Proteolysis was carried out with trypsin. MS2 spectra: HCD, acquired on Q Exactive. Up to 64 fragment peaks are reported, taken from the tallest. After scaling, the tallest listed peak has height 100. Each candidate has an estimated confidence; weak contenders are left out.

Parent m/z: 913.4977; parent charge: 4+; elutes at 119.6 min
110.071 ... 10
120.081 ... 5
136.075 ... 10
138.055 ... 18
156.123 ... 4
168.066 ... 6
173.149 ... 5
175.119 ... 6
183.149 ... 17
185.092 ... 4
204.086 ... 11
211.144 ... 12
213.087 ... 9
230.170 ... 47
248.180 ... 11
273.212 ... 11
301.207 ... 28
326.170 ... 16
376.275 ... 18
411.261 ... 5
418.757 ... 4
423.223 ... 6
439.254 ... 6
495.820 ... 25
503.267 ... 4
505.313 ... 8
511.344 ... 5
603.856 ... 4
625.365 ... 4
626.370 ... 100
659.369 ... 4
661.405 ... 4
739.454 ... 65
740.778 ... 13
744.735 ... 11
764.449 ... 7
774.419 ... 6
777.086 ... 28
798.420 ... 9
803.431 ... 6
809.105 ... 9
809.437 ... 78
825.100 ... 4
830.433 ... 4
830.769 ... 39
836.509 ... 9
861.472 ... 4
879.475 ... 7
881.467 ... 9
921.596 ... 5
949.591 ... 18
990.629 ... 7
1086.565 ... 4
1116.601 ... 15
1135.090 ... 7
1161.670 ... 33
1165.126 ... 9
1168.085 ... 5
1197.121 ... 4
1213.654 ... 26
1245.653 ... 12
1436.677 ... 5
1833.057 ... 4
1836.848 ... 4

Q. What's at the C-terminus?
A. Lysine, written K.

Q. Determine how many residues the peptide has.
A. Number of residues: 24.

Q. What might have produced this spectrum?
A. [+229.1629]-APLDIPIPDPPPK[+229.1629]DDEM[+15.9949]ETDK[+229.1629]QEK[+229.1629] (98%)

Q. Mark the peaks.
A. 183.149 [internal-PL-CO] | 185.092 [internal-PD-CO] | 211.144 [internal-PL] | 213.087 [internal-PD] | 230.170 [tag ion] | 273.212 [a1] | 301.207 [b1] | 326.170 [internal-PLD] | 376.275 [y1] | 423.223 [internal-PIPD] | 439.254 [internal-PLDI] | 495.820 [y4^2] | 505.313 [y2] | 511.344 [b3] | 603.856 [y6^2] | 626.370 [b4] | 659.369 [y7-H2O^2] | 739.454 [b5] | 764.449 [internal-PPPK[+229.1629]D] | 798.420 [y14^3] | 830.769 [y15^3] | 836.509 [b6] | 879.475 [internal-PPPK[+229.1629]DD] | 921.596 [a7] | 949.591 [b7] | 990.629 [y4] | 1161.670 [b9] | 1165.126 [y14-CH4SO^2] | 1197.121 [y14^2] | 1213.654 [y15-CH4SO^2] | 1245.653 [y15^2]